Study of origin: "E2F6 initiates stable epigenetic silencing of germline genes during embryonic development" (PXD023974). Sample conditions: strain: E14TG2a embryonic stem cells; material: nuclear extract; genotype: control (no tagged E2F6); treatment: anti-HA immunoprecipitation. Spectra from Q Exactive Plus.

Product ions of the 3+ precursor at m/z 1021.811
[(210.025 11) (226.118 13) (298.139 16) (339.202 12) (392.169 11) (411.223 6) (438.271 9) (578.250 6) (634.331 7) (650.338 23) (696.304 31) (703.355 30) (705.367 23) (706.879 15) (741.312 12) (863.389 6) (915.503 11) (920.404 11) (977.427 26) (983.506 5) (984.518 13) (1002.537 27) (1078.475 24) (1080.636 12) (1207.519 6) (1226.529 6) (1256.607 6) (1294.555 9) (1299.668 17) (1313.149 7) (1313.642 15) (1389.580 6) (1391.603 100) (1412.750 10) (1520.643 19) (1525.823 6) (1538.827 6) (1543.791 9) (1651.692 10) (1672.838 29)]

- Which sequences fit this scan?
  TGHPLQAPLSPAELMEPSETGGC(+57.02)PTLGC(+57.02)R (almost certain, 99%)

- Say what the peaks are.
  298.139 PAE internal; 339.202 PLQ internal; 392.169 y3; 411.223 PAEL internal; 634.331 b6; 650.338 b13++; 696.304 y13++; 703.355 y6; 705.367 b7; 706.879 b14++; 863.389 y7; 915.503 b9; 920.404 y8; 977.427 y9; 984.518 b10-H2O; 1002.537 b10; 1078.475 y10; 1207.519 y11; 1294.555 y12; 1299.668 b13; 1391.603 y13; 1412.750 b14; 1520.643 y14; 1543.791 b15; 1651.692 y15; 1672.838 b16